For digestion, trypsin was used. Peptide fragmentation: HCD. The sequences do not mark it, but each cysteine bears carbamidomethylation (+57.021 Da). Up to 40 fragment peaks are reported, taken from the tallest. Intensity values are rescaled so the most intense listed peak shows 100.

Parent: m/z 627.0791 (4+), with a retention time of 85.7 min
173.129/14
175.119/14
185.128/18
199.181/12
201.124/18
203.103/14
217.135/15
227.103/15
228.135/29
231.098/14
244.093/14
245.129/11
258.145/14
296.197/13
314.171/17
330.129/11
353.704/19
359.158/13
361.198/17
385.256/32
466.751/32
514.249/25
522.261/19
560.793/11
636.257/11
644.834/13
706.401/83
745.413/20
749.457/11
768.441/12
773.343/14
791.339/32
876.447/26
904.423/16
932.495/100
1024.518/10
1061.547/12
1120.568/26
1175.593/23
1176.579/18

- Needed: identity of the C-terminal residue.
  R, that is, arginine.

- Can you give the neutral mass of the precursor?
  M = (m/z − 1.00728) × 4 = 2504.287 Da.

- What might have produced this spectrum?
  TEQVMMALLSLINEPEPSHPIR 99%

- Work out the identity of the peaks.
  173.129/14 int LS-28
175.119/14 y1
185.128/18 int AL
199.181/12 ?
201.124/18 int LS
203.103/14 a2
217.135/15 ?
227.103/15 int EP
228.135/29 int QV
231.098/14 b2
244.093/14 int NE
245.129/11 ?
258.145/14 ?
296.197/13 ?
314.171/17 ?
330.129/11 ?
353.704/19 y6^2
359.158/13 b3
361.198/17 ?
385.256/32 y3
466.751/32 y8^2
514.249/25 ?
522.261/19 y9-18^2
560.793/11 ?
636.257/11 ?
644.834/13 y11^2
706.401/83 y6
745.413/20 ?
749.457/11 ?
768.441/12 ?
773.343/14 b7-18
791.339/32 b7
876.447/26 ?
904.423/16 b8
932.495/100 y8
1024.518/10 ?
1061.547/12 y9
1120.568/26 ?
1175.593/23 y10
1176.579/18 ?

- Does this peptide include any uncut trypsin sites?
  There are none.

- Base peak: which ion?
  The peak at m/z 932.495 is assigned to y8, which represents the last 8 residues (PEPSHPIR), charge 1+.

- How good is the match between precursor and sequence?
  Theoretical m/z = 627.0765, thus error = +4.2 ppm.